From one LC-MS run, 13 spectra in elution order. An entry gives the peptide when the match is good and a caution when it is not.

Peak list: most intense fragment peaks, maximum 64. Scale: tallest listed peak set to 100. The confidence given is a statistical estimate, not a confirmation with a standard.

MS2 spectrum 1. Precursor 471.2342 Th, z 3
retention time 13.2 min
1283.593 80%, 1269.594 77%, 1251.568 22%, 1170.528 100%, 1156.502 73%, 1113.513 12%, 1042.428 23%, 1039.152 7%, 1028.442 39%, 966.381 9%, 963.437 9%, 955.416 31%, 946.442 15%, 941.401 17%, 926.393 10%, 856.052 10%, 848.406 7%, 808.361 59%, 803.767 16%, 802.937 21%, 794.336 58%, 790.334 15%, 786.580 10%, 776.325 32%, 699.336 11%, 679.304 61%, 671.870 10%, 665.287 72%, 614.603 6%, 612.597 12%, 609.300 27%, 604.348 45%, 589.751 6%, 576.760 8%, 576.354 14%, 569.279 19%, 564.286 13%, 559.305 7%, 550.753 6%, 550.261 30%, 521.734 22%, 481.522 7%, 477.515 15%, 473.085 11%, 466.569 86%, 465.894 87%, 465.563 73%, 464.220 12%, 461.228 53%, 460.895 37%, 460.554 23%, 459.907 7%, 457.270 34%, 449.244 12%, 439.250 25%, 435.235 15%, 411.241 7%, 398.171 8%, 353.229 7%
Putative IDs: none found

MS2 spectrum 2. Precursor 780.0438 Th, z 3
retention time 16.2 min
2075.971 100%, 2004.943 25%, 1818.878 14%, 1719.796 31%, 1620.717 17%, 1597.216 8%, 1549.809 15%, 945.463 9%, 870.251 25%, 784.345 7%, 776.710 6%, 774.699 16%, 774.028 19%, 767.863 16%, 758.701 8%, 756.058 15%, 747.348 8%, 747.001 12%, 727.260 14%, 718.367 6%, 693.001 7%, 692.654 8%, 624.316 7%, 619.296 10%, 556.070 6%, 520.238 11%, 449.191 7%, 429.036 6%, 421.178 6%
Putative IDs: none found

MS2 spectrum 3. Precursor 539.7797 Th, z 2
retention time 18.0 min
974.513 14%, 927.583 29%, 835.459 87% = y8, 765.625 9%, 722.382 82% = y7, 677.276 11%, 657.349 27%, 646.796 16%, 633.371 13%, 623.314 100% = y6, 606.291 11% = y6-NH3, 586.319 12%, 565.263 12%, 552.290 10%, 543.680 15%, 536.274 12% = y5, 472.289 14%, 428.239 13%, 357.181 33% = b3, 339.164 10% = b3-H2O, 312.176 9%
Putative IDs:
#1 NELVSFNAGK | probable
Chemical formula: C47H75N13O16 | Order taken from the database: N1-E2, F6-K10

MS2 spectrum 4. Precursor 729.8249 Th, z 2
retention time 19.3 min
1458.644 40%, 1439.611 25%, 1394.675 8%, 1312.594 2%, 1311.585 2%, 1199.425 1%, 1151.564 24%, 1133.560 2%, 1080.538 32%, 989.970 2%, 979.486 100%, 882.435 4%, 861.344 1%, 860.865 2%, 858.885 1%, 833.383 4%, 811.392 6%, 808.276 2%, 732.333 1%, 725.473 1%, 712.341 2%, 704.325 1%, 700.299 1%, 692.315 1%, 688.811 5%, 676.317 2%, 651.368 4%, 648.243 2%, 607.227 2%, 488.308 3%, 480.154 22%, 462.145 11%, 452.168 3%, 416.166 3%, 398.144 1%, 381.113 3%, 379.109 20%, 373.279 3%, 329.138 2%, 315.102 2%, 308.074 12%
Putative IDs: not identified

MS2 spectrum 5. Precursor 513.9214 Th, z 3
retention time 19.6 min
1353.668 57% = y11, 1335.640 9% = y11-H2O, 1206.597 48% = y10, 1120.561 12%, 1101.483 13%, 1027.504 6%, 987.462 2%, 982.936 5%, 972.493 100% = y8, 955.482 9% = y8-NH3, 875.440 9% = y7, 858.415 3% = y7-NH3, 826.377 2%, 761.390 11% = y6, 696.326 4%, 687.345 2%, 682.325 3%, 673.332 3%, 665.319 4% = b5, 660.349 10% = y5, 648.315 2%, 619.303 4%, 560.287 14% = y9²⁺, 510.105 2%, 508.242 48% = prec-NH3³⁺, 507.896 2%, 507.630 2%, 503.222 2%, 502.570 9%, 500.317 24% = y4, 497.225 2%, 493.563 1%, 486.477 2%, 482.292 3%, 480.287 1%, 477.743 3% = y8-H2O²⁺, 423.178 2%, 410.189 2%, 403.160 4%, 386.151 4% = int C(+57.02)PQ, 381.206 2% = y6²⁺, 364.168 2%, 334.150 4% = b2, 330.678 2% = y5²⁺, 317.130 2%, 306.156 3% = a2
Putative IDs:
#1 WFSFPNTC(+57.02)PQKK | secure
Chemical formula: C72H102N18O18S | From protein: Uncharacterized protein (P43SY_010798, A0AAD5LQD8) | Residues: 29-40 | Peptide ends: one end was not made by the enzyme | Order taken from the database: P9-K12

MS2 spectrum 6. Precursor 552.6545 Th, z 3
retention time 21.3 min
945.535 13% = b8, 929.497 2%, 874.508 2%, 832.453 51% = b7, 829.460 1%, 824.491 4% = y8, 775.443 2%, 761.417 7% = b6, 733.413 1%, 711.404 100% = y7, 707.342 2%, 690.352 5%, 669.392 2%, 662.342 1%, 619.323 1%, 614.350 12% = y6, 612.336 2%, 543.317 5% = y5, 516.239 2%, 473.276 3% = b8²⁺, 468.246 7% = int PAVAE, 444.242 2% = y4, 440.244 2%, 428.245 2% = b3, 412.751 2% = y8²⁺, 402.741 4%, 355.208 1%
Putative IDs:
#1 (+57.02)-IKELGYALPAVAEPK | uncertain
#2 IKE(+57.02)LGYALPAVAEPK | outside chance
Same sequence; the site is what is uncertain.

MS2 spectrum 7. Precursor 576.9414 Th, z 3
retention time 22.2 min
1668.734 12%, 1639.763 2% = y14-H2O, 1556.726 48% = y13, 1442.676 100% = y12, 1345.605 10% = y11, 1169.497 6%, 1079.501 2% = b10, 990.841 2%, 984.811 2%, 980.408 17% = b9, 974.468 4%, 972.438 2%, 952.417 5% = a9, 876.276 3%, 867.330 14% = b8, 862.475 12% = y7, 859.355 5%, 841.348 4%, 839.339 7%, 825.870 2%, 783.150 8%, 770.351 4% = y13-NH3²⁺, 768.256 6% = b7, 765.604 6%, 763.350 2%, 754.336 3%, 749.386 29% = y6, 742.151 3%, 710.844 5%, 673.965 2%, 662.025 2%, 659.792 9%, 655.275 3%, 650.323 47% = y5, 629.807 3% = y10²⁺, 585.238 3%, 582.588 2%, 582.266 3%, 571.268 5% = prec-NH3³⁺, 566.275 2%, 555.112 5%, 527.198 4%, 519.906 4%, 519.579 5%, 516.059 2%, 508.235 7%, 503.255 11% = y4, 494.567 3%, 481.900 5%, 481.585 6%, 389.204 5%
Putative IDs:
#1 ATNPSDC(+57.02)VLVFNDVR with a sodium ion in place of a proton (+21.982 Da) (unlocalised) | probable
From protein: Elicitin (ELI025, A0A0E4BYN6) | Residues: 85-99

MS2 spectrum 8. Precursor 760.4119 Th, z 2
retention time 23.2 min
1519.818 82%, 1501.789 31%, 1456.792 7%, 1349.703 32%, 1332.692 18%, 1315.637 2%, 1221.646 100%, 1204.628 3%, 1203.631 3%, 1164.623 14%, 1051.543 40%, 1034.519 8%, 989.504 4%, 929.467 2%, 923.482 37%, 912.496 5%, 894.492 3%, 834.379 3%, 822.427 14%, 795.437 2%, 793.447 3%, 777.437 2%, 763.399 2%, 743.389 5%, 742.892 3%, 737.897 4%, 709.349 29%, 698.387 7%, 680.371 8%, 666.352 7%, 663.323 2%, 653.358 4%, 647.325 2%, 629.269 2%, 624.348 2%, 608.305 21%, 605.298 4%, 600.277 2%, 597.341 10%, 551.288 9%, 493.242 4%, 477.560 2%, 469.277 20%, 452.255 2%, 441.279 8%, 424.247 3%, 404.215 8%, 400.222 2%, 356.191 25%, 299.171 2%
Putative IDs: no reliable match

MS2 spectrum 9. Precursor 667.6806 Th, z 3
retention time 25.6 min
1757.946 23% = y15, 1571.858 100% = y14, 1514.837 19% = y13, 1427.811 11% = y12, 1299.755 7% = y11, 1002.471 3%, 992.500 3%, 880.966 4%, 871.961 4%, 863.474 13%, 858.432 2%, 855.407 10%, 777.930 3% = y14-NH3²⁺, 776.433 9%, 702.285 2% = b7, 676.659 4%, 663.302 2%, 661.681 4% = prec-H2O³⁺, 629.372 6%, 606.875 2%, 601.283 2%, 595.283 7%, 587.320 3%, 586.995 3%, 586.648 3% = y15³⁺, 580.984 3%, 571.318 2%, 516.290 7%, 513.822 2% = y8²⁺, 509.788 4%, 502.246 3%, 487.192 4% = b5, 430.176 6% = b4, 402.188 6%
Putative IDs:
#1 N(+0.98)GAWGSQSADQIIEVIRR | favoured

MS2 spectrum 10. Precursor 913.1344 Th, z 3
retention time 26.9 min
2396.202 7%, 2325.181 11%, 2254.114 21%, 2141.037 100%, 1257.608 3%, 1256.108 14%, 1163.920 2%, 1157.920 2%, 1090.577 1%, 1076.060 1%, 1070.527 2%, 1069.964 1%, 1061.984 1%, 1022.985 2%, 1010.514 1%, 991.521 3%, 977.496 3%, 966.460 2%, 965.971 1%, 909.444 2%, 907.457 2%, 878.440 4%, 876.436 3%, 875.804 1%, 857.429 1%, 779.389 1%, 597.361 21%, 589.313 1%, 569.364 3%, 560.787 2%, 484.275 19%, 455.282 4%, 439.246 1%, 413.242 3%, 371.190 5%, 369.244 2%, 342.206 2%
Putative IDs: none found

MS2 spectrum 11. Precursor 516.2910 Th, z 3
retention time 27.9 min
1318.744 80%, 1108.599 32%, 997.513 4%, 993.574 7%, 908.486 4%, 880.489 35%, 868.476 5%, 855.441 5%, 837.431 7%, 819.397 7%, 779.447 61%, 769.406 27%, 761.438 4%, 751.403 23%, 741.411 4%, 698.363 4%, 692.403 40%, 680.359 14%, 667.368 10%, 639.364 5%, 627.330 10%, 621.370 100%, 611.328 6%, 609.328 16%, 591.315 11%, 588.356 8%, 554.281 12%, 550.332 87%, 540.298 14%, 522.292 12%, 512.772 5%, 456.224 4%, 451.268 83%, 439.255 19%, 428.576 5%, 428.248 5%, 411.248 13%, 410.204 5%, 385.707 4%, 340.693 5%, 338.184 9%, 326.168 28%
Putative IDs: unidentified

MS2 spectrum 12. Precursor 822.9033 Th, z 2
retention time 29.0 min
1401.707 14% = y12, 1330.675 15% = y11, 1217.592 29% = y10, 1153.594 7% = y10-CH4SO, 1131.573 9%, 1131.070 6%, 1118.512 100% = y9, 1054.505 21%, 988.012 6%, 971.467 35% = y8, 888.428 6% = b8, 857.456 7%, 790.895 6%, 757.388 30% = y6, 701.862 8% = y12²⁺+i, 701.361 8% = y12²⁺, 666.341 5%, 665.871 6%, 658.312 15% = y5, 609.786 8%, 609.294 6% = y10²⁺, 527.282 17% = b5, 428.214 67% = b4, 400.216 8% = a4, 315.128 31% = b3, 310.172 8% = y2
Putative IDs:
#1 (+57.02)-DAALVM(+15.99)DVVNSFYK | favoured

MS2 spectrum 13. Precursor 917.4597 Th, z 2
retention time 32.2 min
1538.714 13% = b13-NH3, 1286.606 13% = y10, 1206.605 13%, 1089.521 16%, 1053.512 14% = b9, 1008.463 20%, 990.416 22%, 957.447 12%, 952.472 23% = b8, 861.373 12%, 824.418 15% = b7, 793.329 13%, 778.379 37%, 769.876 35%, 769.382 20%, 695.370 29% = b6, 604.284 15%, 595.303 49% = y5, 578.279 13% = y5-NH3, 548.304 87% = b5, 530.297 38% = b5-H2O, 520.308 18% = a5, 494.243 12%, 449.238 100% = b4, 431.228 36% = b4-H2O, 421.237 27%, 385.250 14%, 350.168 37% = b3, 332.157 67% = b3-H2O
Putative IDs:
#1 YSVVVFEQTWTNTLF | secure
Chemical formula: C88H124N18O25 | From protein: Cystatin domain-containing protein (P43SY_011094, A0AAD5LRM4) | Residues: 108-122 | Peptide ends: one end was not made by the enzyme | Order taken from the database: Y1-V3, T11-F15

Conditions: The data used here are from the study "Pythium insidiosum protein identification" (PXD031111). The sample material stems from Pythium sp. PV So7. Experimental condition: strain: Pi-S; material: cell-free culture filtrate; medium: Sabouraud dextrose broth; time: 7 days; treatment: 25 °C (ambient temperature). Cleaved with trypsin. Mass spectrometer: Bruker Daltonics micrOTOF series.